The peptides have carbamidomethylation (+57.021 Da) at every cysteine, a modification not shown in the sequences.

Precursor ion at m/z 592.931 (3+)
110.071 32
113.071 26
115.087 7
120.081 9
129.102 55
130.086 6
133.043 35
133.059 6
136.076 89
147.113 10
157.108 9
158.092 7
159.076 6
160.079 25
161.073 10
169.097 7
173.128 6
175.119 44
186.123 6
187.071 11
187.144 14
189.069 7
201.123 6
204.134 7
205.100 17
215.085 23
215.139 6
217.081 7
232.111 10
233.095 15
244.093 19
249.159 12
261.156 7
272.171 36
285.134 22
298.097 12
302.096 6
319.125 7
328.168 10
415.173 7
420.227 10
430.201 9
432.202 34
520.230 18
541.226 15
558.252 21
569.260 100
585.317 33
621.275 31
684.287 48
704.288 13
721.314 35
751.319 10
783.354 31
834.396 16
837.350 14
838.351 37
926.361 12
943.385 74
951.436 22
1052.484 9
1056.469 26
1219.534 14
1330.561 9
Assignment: KGEDQYICVDHCPR (confidence 0.99)
PTMs: only the fixed ones; Elemental formula: C73H113N23O25S2; Bond coverage: 10 of 13; Protein's organism: Spodoptera frugiperda; Observed mass: 1775.771 Da; Stretches of unproven order: K1-G2, E3-Q5
Peaks accounted for:
  110.071 immonium H
  133.043 immonium C(cam)
  136.076 immonium Y
  157.108 y(1)-H2O
  158.092 y(1)-NH3
  159.076 internal-GE-CO
  169.097 b(2)-NH3
  175.119 y(1)
  186.123 b(2)
  187.071 internal-GE
  244.093 internal-DQ
  272.171 y(2)
  285.134 y(4)²⁺
  298.097 internal-HC
  302.096 internal-GED
  415.173 y(3)-NH3
  432.202 y(3)
  520.230 y(8)-NH3²⁺
  541.226 b(5)-NH3
  558.252 b(5)
  569.260 y(4)
  684.287 y(5)
  704.288 b(6)-NH3
  721.314 b(6)
  783.354 y(6)
  834.396 b(7)
  926.361 y(7)-NH3
  943.385 y(7)
  1056.469 y(8)
  1219.534 y(9)
  1330.561 y(10)-NH3

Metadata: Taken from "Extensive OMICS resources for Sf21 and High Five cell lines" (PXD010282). Species listed for the study: Spodoptera frugiperda and Trichoplusia ni. The sample: strain: Sf21; material: cells; extract: tryptic peptides, high pH reversed-phase prefractionated; method: MaxQuant Andromeda peak list, HCD FTMS. Protein digestion was performed with trypsin. Where isotope peaks gave a fragment's charge, it was converted to its singly charged m/z.